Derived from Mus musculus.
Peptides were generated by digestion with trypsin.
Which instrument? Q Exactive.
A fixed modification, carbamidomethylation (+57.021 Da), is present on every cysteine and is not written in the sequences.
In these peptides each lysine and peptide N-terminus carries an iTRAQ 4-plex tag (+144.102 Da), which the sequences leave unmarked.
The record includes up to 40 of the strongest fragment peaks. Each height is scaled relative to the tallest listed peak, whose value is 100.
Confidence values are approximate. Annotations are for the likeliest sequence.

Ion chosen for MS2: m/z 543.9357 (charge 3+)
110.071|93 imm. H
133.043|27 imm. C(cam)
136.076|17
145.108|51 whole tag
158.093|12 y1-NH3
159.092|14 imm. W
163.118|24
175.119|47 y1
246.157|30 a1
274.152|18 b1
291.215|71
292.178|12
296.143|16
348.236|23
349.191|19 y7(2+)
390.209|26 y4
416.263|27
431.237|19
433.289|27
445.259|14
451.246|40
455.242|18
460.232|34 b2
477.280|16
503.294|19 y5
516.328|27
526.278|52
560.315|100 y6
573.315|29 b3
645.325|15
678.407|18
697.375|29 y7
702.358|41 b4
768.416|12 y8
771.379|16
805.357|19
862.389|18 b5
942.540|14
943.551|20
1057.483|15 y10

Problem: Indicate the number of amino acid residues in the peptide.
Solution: Residues: 13.

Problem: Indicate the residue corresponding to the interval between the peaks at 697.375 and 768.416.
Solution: A difference of 71.041 is observed; it matches alanine (A), residue mass 71.037.

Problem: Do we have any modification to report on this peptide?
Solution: No reportable modification.

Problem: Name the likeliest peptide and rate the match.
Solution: EWIECAHGIGGTR (0.99)

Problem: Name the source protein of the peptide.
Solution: NADH dehydrogenase [ubiquinone] iron-sulfur protein 5 (Ndufs5, Q99LY9), residues 39 to 51.

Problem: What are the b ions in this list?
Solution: b1, b2, b3, b4 and b5.

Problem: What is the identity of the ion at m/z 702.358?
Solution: m/z 702.358 = b4; the first 4 residues (EWIE), charge 1+.